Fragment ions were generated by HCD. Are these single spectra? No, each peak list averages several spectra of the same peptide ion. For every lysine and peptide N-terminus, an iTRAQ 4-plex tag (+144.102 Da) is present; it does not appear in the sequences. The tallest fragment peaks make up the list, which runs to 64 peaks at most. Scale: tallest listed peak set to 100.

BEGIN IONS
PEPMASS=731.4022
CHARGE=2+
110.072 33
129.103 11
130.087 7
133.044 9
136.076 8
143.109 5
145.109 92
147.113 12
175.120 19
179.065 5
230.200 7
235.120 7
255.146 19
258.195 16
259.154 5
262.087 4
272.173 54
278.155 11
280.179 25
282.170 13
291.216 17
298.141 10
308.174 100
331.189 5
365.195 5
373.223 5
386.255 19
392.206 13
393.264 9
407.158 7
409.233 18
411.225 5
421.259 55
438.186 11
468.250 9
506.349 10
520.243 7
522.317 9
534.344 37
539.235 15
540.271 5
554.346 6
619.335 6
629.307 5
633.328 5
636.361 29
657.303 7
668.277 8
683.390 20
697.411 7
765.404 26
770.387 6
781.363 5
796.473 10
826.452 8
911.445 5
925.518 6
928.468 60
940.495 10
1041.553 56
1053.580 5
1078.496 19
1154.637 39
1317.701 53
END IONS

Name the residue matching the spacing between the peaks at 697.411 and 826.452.
Delta = 129.041; match: glutamate (E) (residue mass 129.043).

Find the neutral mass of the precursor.
1460.790 Da; that is (m/z − 1.00728) times 2.

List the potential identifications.
1) YILYENIHPR 99%

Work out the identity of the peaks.
308.17 [b1]; 145.11 [whole tag]; 928.47 [y7]; 1041.55 [y8]; 421.26 [b2]; 272.17 [y2]; 1154.64 [y9]; 534.34 [b3]; 110.07 [immonium H]; 636.36 [y5]; 765.40 [y6]; 280.18 [a1]; 255.15 [y2-NH3]; 175.12 [y1]; 409.23 [y3]; 392.21 [y3-NH3]; 940.50 [b6]; 506.35 [a3]; 393.26 [a2]; 522.32 [y4]; 826.45 [b5]; 136.08 [immonium Y]; 520.24 [int(LYEN)]; 407.16 [int(YEN)]; 697.41 [b4]; 235.12 [int(HP)]; 619.34 [y5-NH3]; 365.20 [int(NIH)]; 911.45 [y7-NH3]; 1053.58 [b7]

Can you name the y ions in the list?
y1, y2, y3, y4, y5, y6, y7, y8 and y9.

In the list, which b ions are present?
b1, b2, b3, b4, b5, b6 and b7.

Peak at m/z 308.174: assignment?
m/z: 308.174 | Ion: b1 | Description: the first residue (Y), charge 1+